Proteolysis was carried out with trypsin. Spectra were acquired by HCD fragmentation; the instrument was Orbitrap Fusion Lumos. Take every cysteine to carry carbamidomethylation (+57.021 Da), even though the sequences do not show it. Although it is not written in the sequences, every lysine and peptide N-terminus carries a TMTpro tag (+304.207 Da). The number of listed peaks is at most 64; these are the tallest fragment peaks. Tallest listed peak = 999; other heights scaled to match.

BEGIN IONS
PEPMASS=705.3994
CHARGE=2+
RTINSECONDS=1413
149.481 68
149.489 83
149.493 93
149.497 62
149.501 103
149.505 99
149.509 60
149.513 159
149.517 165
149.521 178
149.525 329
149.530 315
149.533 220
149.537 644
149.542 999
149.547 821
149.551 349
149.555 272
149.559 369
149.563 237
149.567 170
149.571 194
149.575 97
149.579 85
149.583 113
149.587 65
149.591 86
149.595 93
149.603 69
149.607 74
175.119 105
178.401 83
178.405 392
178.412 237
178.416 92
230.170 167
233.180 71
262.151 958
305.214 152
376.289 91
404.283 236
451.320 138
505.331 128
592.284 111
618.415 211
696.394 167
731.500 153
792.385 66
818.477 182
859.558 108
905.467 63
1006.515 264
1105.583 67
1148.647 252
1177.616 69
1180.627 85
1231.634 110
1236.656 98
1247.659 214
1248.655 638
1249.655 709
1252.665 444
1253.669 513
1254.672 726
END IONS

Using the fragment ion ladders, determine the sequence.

In neutral form, the 2+ precursor at m/z 705.3994 has a mass of 1408.784 Da.

y ladder, read from the C-terminal end, beginning with water plus a proton (19.018):
y1 175.119: +156.101 = R
y2 262.151: +87.032 = S
y? 792.385: +530.234 = a stretch that the mass alone does not identify
y? 905.467: +113.082 = L/I
y? 1006.515: +101.048 = T
Remaining mass between the last y ion and MH+: 403.28 = V with the terminal +304.21

Reading from the N-terminal end, the b series starts at a proton (1.007):
b1 404.283: +403.276 = V with the terminal +304.21
b2 505.331: +101.048 = T
b3 618.415: +113.084 = L/I
b4 731.500: +113.085 = L/I
b5 859.558: +128.058 = Q
b? 1148.647: +289.089 = a gap, perhaps C(+57.02) + E
Gap from the last b ion to MH+ - H2O: 243.13 = a gap, perhaps R + S

Sequence with mass gaps: VTLLQ(289.089 Da)SR. L is written for L/I.

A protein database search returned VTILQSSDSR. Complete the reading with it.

- SSD: calculated 289.091, observed 289.089
Calculated mass 1408.785 Da; observed 1408.784 Da.

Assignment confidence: very high, 99%
Peak labels: 175.119 -> y1, 262.151 -> y2, 305.214 -> intact tag, 376.289 -> a1, 404.283 -> b1, 505.331 -> b2, 618.415 -> b3, 696.394 -> precursor-H2O^2, 731.500 -> b4, 792.385 -> y7, 859.558 -> b5, 905.467 -> y8, 1006.515 -> y9, 1148.647 -> b8